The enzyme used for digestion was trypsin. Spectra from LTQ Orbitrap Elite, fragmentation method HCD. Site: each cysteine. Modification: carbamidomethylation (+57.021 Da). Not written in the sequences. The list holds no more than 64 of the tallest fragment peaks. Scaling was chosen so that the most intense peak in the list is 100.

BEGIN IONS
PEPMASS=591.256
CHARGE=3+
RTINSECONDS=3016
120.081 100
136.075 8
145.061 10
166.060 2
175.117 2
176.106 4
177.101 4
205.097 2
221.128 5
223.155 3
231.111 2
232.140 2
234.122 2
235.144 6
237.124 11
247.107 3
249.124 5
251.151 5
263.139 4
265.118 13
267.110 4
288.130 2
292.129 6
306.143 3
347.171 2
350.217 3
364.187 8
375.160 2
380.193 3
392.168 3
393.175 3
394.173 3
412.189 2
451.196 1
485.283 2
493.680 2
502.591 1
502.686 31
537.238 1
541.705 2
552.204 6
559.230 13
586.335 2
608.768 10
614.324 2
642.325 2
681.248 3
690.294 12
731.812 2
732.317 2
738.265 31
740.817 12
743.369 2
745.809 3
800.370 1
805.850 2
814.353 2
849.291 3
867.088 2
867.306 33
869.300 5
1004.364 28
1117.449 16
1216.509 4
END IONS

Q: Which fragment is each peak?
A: y1 +R = 175.117 | y2 +G = 232.140 | y3 +C = 392.168 | y4 +C = 552.204 | y5 +E = 681.248 | y6 +G = 738.265 | y7 +E = 867.306 | y8 +H = 1004.364 | y8^2 = 502.686 | y9 +L = 1117.449 | y9^2 = 559.230 | y10 +V = 1216.509 | y10^2 = 608.768 | y11^2 +Y = 690.294 | y12^2 +T = 740.817 | y13^2 +F = 814.353 | b2 +SG = 145.061 | b3 +F = 292.129 | b4 +T = 393.175 | y7-H2O = 849.291 | y8-H2O^2 = 493.680 | y12-H2O^2 = 731.812 | int(GF-CO) = 177.101 | int(GF) = 205.097 | int(FT-CO) = 221.128 | int(LH-CO) = 223.155 | int(FT-H2O) = 231.111 | int(YV-CO) = 235.144 | int(TY-CO) = 237.124 | int(TY-H2O) = 247.107 | int(FT) = 249.124 | int(LH) = 251.151 | int(YV) = 263.139 | int(TY) = 265.118 | int(HE) = 267.110 | int(GFT) = 306.143 | int(VLH) = 350.217 | int(TYV) = 364.187 | int(LHE) = 380.193 | int(FTY-H2O) = 394.173 | int(FTY) = 412.189 | F immonium = 120.081 | Y immonium = 136.075 | y12-H2O^2+i = 732.317

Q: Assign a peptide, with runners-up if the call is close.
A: SGFTYVLHEGECCGR
How sure: very high